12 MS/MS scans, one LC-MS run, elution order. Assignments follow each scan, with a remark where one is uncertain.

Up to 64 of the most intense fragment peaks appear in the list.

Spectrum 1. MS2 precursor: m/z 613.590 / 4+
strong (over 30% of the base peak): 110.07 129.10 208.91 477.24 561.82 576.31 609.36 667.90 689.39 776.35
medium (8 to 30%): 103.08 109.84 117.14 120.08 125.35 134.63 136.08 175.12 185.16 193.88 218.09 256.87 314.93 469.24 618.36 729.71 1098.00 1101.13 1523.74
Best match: LRKNPAVQAGSIVVLQGGEETQR as its M+1 isotope (50%); LRKNPAVQAGSIVVLQ(+0.98)GGEETQR (10%); something else (40%)
The extra dalton could be deamidation or an isotope peak.
Measured neutral mass: 2450.331 Da (M+1 peak)
Fragment annotation for the first candidate:
* 175.12 = y1
* 561.82 = b11++
* 609.36 = b12-H2O++
* 618.36 = b12++
* 667.90 = b13++
* 776.35 = y7

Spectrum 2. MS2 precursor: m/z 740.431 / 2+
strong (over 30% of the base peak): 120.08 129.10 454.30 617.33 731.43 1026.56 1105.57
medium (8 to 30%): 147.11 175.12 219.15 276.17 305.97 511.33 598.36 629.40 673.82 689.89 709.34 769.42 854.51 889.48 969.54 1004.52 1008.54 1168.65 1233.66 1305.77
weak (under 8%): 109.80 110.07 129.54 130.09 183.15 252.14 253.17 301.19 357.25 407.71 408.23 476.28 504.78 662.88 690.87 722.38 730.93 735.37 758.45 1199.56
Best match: (+42.01)-LRETLNISGPPLK (80%); something else (20%)
Measured neutral mass: 1478.847 Da
Fragment annotation:
* 129.10 = y1-H2O
* 130.09 = y1-NH3
* 147.11 = y1
* 252.14 = int. GPP
* 357.25 = y3
* 454.30 = y4
* 504.78 = b9-H2O++
* 511.33 = y5
* 598.36 = y6
* 662.88 = y12++
* 731.43 = precursor-H2O++
* 769.42 = b6
* 969.54 = b8
* 1008.54 = b9-H2O
* 1026.56 = b9
* 1168.65 = y11

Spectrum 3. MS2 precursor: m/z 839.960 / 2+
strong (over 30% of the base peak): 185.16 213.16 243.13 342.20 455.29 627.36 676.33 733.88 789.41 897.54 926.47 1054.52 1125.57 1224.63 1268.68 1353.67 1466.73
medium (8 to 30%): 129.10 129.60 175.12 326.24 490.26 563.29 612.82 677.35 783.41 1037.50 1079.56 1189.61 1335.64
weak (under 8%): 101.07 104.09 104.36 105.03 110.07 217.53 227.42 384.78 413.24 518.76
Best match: LVLEVAQHLGES(+27.99)TVR (65%); LVLEVAQHLGEST(+27.99)VR (25%)
Localization is not certain.
Organism: Homo sapiens
Measured neutral mass: 1677.905 Da
Fragment annotation for the first candidate:
* 101.07 = immonium Q
* 110.07 = immonium H
* 175.12 = y1
* 185.16 = a2
* 213.16 = b2
* 243.13 = int. LE
* 326.24 = b3
* 342.20 = int. VLE
* 413.24 = int. LEVA
* 455.29 = b4
* 490.26 = y4
* 518.76 = y9-H2O++
* 563.29 = y10++
* 612.82 = y11++
* 676.33 = y6
* 677.35 = y12++
* 733.88 = y13++
* 783.41 = y14++
* 789.41 = y7
* 926.47 = y8
* 1037.50 = y9-NH3
* 1054.52 = y9
* 1125.57 = y10
* 1224.63 = y11
* 1335.64 = y12-H2O
* 1353.67 = y12
* 1466.73 = y13

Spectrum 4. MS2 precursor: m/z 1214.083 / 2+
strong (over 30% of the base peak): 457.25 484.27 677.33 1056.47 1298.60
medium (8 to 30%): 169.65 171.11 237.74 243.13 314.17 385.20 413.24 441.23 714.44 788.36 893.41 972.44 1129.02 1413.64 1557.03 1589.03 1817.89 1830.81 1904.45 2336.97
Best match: AVLEALGSC(+57.02)LN(+0.98)NKYSEGYPGQR (90%)
Bond coverage: 10 of 21
Organism: Homo sapiens
Measured neutral mass: 2426.151 Da
Fragment annotation:
* 171.11 = b2
* 243.13 = int. LE
* 314.17 = int. LEA
* 413.24 = b4
* 457.25 = y4
* 484.27 = b5
* 677.33 = y6
* 788.36 = y7-H2O
* 893.41 = y8
* 972.44 = y17++
* 1056.47 = y9
* 1129.02 = y20++
* 1298.60 = y11
* 1413.64 = y12
* 1830.81 = y16

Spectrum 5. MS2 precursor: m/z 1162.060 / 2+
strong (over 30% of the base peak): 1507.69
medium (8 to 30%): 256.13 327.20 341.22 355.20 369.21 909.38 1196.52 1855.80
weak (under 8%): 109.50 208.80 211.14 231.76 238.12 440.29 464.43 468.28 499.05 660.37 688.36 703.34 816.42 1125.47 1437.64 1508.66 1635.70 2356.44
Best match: IPSAVGYQPTLATDMGTM(+57.02)QER (15%); IPSAVGYQPTLATDMGTMQE(+57.02)R (10%); IPSAVGYQPTLATDM(+57.02)GTMQER (10%); something else (65%)
Localization is not certain.
Measured neutral mass: 2322.105 Da
Fragment annotation for the first candidate:
* 211.14 = b2
* 238.12 = int. PSA-H2O
* 256.13 = int. PSA
* 341.22 = a4
* 355.20 = int. PSAV
* 369.21 = b4
* 440.29 = a5
* 468.28 = b5
* 660.37 = a7
* 688.36 = b7
* 816.42 = b8
* 909.38 = y7
* 1125.47 = y9
* 1196.52 = y10
* 1507.69 = y13
* 1855.80 = y16

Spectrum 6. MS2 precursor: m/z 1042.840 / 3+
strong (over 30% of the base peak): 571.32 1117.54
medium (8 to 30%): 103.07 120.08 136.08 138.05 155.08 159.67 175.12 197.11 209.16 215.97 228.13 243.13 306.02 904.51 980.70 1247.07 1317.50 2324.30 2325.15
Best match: LELNYC(+57.02)VPMGVQTGDRIC(+57.02)DGVQFGAGIR as its M+1 isotope (55%); something else (45%)
Measured neutral mass: 3125.498 Da (M+1 peak)
Fragment annotation:
* 120.08 = immonium F
* 136.08 = immonium Y
* 175.12 = y1
* 228.13 = int. LN
* 243.13 = b2
* 904.51 = y9
* 1117.54 = y21++
* 1247.07 = y23++

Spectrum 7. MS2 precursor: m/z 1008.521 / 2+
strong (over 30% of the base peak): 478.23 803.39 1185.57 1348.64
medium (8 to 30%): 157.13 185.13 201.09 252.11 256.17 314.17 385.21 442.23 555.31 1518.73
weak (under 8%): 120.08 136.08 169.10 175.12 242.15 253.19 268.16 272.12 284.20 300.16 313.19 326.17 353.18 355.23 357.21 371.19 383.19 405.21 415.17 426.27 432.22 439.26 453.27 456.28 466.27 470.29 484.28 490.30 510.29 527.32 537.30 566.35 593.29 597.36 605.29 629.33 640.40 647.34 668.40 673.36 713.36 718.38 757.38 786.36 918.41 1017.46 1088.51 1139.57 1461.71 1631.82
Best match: AIAELGIYPAVDPLDSTS(+27.99)R (40%); AIAELGIYPAVDPLDS(+27.99)TSR (35%); AIAELGIYPAVDPLDST(+27.99)SR (15%)
Localization is not certain.
Organism: Homo sapiens
Measured neutral mass: 2015.027 Da
Fragment annotation for the first candidate:
* 136.08 = immonium Y
* 157.13 = a2
* 169.10 = int. PA
* 175.12 = y1
* 185.13 = b2
* 201.09 = int. AE
* 256.17 = b3
* 268.16 = int. PAV
* 284.20 = int. LGI
* 300.16 = int. ELG
* 314.17 = int. IAE
* 326.17 = int. DPL
* 357.21 = a4
* 371.19 = int. AELG
* 383.19 = int. PAVD
* 385.21 = b4
* 478.23 = y4
* 527.32 = a6
* 537.30 = b6-H2O
* 555.31 = b6
* 593.29 = y11++
* 640.40 = a7
* 668.40 = b7
* 786.36 = y7-NH3
* 803.39 = y7
* 918.41 = y8
* 1088.51 = y10
* 1185.57 = y11
* 1348.64 = y12
* 1461.71 = y13
* 1518.73 = y14
* 1631.82 = y15

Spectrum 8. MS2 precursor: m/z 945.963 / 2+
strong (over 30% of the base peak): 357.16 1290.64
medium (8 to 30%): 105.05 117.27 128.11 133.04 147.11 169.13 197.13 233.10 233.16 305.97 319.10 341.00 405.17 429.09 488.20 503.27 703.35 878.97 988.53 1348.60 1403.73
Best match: (+26.02)-AVC(+57.02)MLSNTTAIAEAWAR (40%); something else (60%)
Measured neutral mass: 1889.911 Da
Fragment annotation:
* 133.04 = immonium C(cam)
* 169.13 = a2
* 197.13 = b2
* 357.16 = b3
* 405.17 = int. C(+57.02)ML
* 488.20 = b4
* 503.27 = y4
* 703.35 = y6
* 988.53 = y9
* 1290.64 = y12
* 1403.73 = y13

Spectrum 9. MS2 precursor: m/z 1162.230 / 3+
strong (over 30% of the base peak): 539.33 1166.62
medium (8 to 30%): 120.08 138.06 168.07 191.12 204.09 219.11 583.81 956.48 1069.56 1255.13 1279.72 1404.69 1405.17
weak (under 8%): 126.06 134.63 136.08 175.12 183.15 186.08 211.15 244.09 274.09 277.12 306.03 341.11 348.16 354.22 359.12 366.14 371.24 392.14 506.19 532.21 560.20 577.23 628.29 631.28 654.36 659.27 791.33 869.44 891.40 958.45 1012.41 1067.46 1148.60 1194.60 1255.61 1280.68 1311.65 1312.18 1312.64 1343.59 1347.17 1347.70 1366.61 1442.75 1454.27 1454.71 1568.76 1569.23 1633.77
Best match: AFENDVDALC(+57.02)NLRDFFNYLPLSSQDPAPVR as its M+1 isotope (85%); something else (15%)
Bond coverage: 17 of 29
Organism: Homo sapiens
Measured neutral mass: 3483.668 Da (M+1 peak)
Fragment annotation:
* 120.08 = immonium F
* 136.08 = immonium Y
* 175.12 = y1
* 183.15 = int. LP-CO
* 191.12 = a2
* 211.15 = int. LP
* 219.11 = b2
* 244.09 = int. EN
* 277.12 = int. FE
* 341.11 = int. END-H2O
* 348.16 = b3
* 354.22 = y3-NH3
* 359.12 = int. END
* 371.24 = y3
* 506.19 = int. FEND
* 539.33 = y5
* 560.20 = b5-NH3
* 577.23 = b5
* 583.81 = y11++
* 628.29 = int. PLSSQD
* 654.36 = y6
* 659.27 = b6-NH3
* 791.33 = b7
* 869.44 = y8
* 956.48 = y9
* 1069.56 = y10
* 1148.60 = y11-H2O
* 1166.62 = y11
* 1255.13 = y21++
* 1255.61 = b21-H2O++
* 1279.72 = y12
* 1311.65 = y22++
* 1347.17 = y23++
* 1404.69 = y24++
* 1442.75 = y13
* 1568.76 = y27++

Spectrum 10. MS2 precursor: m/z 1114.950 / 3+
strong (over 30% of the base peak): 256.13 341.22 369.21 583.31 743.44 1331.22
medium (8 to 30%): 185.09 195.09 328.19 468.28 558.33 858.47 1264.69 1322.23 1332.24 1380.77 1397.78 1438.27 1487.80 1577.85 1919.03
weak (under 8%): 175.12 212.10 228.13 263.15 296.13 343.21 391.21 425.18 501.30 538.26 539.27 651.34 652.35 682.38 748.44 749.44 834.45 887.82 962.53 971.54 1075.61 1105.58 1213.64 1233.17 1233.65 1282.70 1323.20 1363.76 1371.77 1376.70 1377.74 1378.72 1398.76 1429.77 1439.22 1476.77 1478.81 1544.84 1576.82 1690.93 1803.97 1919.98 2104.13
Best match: (+26.02)-TGAIVDVPVGEELLGRVVDALGNAIDGKGPIGSK (90%)
Bond coverage: 18 of 33
Organism: Homo sapiens
Measured neutral mass: 3341.828 Da
Fragment annotation:
* 185.09 = b2
* 228.13 = a3
* 256.13 = b3
* 328.19 = int. IVD
* 341.22 = a4
* 369.21 = b4
* 468.28 = b5
* 501.30 = y5
* 558.33 = y6
* 583.31 = b6
* 682.38 = b7
* 743.44 = y8
* 858.47 = y9
* 962.53 = y20++
* 971.54 = y10
* 1075.61 = y22++
* 1213.64 = y13
* 1233.17 = y25++
* 1282.70 = y26++
* 1322.23 = y27-H2O++
* 1331.22 = y27++
* 1371.77 = y28-H2O++
* 1380.77 = y28++
* 1397.78 = y15
* 1429.77 = y29-NH3++
* 1438.27 = y29++
* 1476.77 = b15
* 1478.81 = y30-H2O++
* 1487.80 = y30++

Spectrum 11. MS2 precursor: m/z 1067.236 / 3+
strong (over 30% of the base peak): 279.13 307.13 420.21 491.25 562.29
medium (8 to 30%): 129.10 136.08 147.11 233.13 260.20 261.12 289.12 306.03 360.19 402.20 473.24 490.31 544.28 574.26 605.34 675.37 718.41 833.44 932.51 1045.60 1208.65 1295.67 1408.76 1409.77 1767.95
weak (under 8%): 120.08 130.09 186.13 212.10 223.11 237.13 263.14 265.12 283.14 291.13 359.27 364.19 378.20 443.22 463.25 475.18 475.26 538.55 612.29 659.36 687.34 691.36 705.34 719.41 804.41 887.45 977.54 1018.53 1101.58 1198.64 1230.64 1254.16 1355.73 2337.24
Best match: (+42.01)-TYLAALETLDNGKPYVISYLVDLDMVLK (90%)
Bond coverage: 20 of 27
Organism: Homo sapiens
Measured neutral mass: 3198.686 Da
Fragment annotation:
* 129.10 = y1-H2O
* 130.09 = y1-NH3
* 136.08 = immonium Y
* 147.11 = y1
* 186.13 = int. GK
* 233.13 = int. PY-CO
* 260.20 = y2
* 261.12 = int. PY
* 263.14 = int. YV
* 279.13 = a2
* 289.12 = b2-H2O
* 307.13 = b2
* 359.27 = y3
* 360.19 = int. PYV
* 364.19 = int. ISY
* 402.20 = b3-H2O
* 420.21 = b3
* 473.24 = b4-H2O
* 475.18 = int. DLDM
* 490.31 = y4
* 491.25 = b4
* 544.28 = b5-H2O
* 562.29 = b5
* 605.34 = y5
* 675.37 = b6
* 718.41 = y6
* 804.41 = b7
* 833.44 = y7
* 887.45 = b8-H2O
* 932.51 = y8
* 1018.53 = b9
* 1045.60 = y9
* 1198.64 = y21++
* 1208.65 = y10
* 1254.16 = y22-H2O++
* 1295.67 = y11
* 1408.76 = y12
* 1409.77 = y12 13C
* 1767.95 = y15

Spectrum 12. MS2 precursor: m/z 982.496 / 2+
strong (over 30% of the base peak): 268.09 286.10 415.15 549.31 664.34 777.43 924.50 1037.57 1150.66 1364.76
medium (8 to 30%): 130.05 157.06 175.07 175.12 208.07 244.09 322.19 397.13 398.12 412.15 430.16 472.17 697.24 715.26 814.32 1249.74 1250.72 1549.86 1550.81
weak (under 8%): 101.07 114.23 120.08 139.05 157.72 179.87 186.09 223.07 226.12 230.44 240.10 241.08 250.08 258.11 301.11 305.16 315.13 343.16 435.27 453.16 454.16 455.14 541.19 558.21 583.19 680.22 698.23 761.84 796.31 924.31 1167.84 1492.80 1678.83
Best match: (+42.01)-DQEGQDVLLFIDNIFR (25%); something else (75%)
Measured neutral mass: 1962.977 Da
Fragment annotation:
* 101.07 = immonium Q
* 120.08 = immonium F
* 130.05 = a1
* 175.12 = y1
* 186.09 = int. GQ
* 244.09 = int. QD
* 258.11 = a2
* 268.09 = b2-H2O
* 286.10 = b2
* 301.11 = int. GQD
* 305.16 = y2-NH3
* 315.13 = int. QEG
* 322.19 = y2
* 343.16 = int. QDV
* 397.13 = b3-H2O
* 398.12 = b3-NH3
* 415.15 = b3
* 430.16 = int. EGQD
* 435.27 = y3
* 454.16 = b4-H2O
* 455.14 = b4-NH3
* 472.17 = b4
* 549.31 = y4
* 583.19 = b5-NH3
* 664.34 = y5
* 697.24 = b6-H2O
* 698.23 = b6-NH3
* 715.26 = b6
* 777.43 = y6
* 796.31 = b7-H2O
* 814.32 = b7
* 924.50 = y7
* 1037.57 = y8
* 1150.66 = y9
* 1249.74 = y10
* 1364.76 = y11
* 1492.80 = y12
* 1549.86 = y13

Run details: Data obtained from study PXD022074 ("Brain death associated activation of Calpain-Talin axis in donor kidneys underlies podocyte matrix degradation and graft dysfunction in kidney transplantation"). The sample was sourced from Homo sapiens. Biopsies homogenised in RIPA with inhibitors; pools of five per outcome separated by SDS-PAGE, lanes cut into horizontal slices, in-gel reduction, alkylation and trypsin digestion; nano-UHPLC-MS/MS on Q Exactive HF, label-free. The enzyme used for digestion was trypsin. The instrument in this experiment was Q Exactive HF.